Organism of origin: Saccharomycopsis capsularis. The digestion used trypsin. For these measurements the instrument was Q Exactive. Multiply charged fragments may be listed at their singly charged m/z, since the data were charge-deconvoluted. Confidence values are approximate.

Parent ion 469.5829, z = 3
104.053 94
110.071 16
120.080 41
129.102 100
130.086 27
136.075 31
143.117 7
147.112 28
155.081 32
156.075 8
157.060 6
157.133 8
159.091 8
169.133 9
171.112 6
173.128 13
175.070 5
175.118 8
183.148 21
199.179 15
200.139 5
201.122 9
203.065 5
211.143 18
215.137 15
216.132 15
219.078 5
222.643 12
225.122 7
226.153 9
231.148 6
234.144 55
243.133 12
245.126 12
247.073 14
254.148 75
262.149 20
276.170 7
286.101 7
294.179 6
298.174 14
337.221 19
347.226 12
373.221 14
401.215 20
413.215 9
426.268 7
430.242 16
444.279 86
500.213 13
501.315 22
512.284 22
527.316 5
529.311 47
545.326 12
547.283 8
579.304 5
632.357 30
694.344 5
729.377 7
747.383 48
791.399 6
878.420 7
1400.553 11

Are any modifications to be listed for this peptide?
No, nothing to report.

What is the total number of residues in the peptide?
Length: 13 residues.

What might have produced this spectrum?
* KFPGVMDSTPLSK | 0.99

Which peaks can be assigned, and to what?
* 104.053 = imm M
* 120.080 = imm F
* 129.102 = y1-H2O
* 130.086 = y1-NH3
* 147.112 = y1
* 155.081 = int. PG
* 173.128 = int. LS-CO
* 175.070 = int. DS-CO
* 183.148 = int. PL-CO
* 201.122 = int. LS
* 203.065 = int. DS
* 211.143 = int. PL
* 216.132 = y2-H2O
* 219.078 = int. MD-CO
* 222.643 = y4(2+)
* 234.144 = y2
* 245.126 = int. FP
* 247.073 = int. MD
* 254.148 = int. PGV
* 276.170 = b2
* 298.174 = int. PLS
* 347.226 = y3
* 373.221 = b3
* 401.215 = int. FPGV
* 413.215 = b4-NH3
* 426.268 = y4-H2O
* 430.242 = b4
* 444.279 = y4
* 500.213 = int. PGVMD
* 501.315 = a5
* 512.284 = b5-NH3
* 527.316 = y5-H2O
* 529.311 = b5
* 545.326 = y5
* 632.357 = y6
* 729.377 = y7-H2O
* 747.383 = y7
* 878.420 = y8

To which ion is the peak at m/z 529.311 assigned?
The peak at m/z 529.311 is b5: the first 5 residues (KFPGV), charge 1+.